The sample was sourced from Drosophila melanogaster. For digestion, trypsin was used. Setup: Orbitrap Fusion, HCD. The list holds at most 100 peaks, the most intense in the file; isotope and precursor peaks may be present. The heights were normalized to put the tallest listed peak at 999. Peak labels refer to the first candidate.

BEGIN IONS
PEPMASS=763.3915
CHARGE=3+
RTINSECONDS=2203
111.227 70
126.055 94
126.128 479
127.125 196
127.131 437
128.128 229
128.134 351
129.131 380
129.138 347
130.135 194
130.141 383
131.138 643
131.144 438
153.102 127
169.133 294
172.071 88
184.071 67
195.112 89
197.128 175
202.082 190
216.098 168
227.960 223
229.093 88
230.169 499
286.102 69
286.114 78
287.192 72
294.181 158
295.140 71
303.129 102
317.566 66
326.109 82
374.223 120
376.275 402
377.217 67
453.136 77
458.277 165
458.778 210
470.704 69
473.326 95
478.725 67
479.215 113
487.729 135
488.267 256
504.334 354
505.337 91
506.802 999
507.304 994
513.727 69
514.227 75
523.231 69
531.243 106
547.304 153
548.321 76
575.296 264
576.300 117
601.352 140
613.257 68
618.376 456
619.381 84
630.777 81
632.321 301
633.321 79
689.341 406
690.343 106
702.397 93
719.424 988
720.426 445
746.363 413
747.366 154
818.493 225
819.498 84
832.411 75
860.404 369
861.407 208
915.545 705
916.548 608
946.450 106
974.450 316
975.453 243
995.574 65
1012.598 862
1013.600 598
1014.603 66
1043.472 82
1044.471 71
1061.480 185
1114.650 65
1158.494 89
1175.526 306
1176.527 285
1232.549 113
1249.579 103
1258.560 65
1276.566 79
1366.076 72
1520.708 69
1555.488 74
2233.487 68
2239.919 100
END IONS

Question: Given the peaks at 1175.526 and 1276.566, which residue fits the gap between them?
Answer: The spacing comes out at 101.040. That corresponds to threonine (T), residue mass 101.048.

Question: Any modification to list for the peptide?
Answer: Yes, the peptide is modified: a TMT 6/10/11-plex tag on the N-terminus and a TMT 6/10/11-plex tag on K19.

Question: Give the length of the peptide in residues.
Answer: Number of residues: 19.

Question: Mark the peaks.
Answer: y1 (376.28) | y2 (504.33) | y3 (618.38) | y4 (719.42) | y5 (818.49) | y6 (915.55) | y6²⁺ (458.28) | y7 (1012.60) | y7²⁺ (506.80) | b1 (287.19) | b2 (374.22) | b3 (488.27) | b4 (575.30) | b5 (632.32) | b6 (689.34) | b7 (746.36) | b8 (860.40) | b9 (974.45) | b10 (1061.48) | b11 (1175.53) | b12 (1276.57) | y3-NH3 (601.35) | y4-NH3 (702.40) | y7-NH3 (995.57) | y8-H2O²⁺ (548.32) | b10-H2O (1043.47) | b11-NH3 (1158.49) | b12-H2O (1258.56) | a4 (547.30) | a8 (832.41) | a9 (946.45) | PV-CO internal (169.13) | GN internal (172.07) | SN-H2O internal (184.07) | PP internal (195.11) | PV internal (197.13) | SN internal (202.08) | NT internal (216.10) | NN internal (229.09) | GNN internal (286.11) | PPV internal (294.18) | SNT internal (303.13) | tag ion (230.17) | reporter (126.13) | reporter (127.13) | reporter (127.13) | reporter (128.13) | reporter (128.13) | reporter (129.13) | reporter (129.14) | reporter (130.14) | reporter (130.14) | reporter (131.14) | reporter (131.14) | y2+i (505.34) | y7²⁺+i (507.30) | b4+i (576.30) | y3+i (619.38) | b5+i (633.32) | b6+i (690.34) | y4+i (720.43) | b7+i (747.37) | y5+i (819.50) | b8+i (861.41) | y6+i (916.55) | b9+i (975.45) | y7+i (1013.60) | y7+2i (1014.60) | b10-H2O+i (1044.47) | b11+i (1176.53)

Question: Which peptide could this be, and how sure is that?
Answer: (+229.16)-GSNSGGGNNSNTPPVTNQK(+229.16)
Match confidence: 99%

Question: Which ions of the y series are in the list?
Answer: y1, y2, y3, y4, y5, y6 and y7.

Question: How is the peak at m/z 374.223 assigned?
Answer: m/z 374.223 is labelled b2, which refers to the first 2 residues (GS), charge 1+.

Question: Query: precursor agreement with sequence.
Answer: Expected m/z 763.3926; deviation -1.4 ppm.

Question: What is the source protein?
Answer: Chip, isoform B (Chi, Q7KVG9), residues 471 to 489.